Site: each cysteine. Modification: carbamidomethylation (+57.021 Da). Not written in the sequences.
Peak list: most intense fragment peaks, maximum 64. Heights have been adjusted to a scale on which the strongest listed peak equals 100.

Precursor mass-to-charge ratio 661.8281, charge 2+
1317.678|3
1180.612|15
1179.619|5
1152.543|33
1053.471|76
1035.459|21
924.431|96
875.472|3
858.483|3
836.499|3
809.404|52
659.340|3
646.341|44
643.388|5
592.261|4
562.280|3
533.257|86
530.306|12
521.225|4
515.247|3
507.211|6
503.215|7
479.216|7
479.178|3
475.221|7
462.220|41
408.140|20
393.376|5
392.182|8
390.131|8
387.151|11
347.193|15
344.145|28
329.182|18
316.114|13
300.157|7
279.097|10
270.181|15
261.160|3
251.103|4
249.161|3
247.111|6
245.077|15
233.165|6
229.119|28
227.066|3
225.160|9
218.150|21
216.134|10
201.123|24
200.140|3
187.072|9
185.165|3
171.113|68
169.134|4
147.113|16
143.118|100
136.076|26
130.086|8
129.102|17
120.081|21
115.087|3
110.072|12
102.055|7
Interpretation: GIVEDYIADEAK (confidence 99%)
Molecular formula: C58H91N13O22
Precursor mass error: +1.1 ppm
Explained intensity: 85%
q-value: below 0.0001
Observed mass: 1321.642 Da
Identified fragments:
- E immonium, 102.055
- y1-18, 129.102
- y1-17, 130.086
- Y immonium, 136.076
- a2, 143.118
- y1, 147.113
- b2, 171.113
- internal AD, 187.072
- y2-18, 200.140
- y2-17, 201.123
- y2, 218.150
- internal ED-18, 227.066
- internal VE, 229.119
- internal ED, 245.077
- internal DY-28, 251.103
- b3, 270.181
- internal DY, 279.097
- internal IAD, 300.157
- internal ADE, 316.114
- y3-18, 329.182
- internal VED, 344.145
- y3, 347.193
- internal ADEA, 387.151
- internal EDY-18, 390.131
- internal DYI, 392.182
- internal EDY, 408.140
- y4, 462.220
- internal VEDY, 507.211
- y5-18, 515.247
- internal EDYI, 521.225
- y5, 533.257
- y6, 646.341
- y7, 809.404
- y8, 924.431
- y9-18, 1035.459
- y9, 1053.471
- y10, 1152.543

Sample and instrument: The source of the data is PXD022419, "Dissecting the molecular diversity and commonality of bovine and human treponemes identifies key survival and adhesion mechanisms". Sample details: organism: Treponema phagedenis; material: cell pellet. Peptides were produced with trypsin as the protease. The instrument in this experiment was Q Exactive.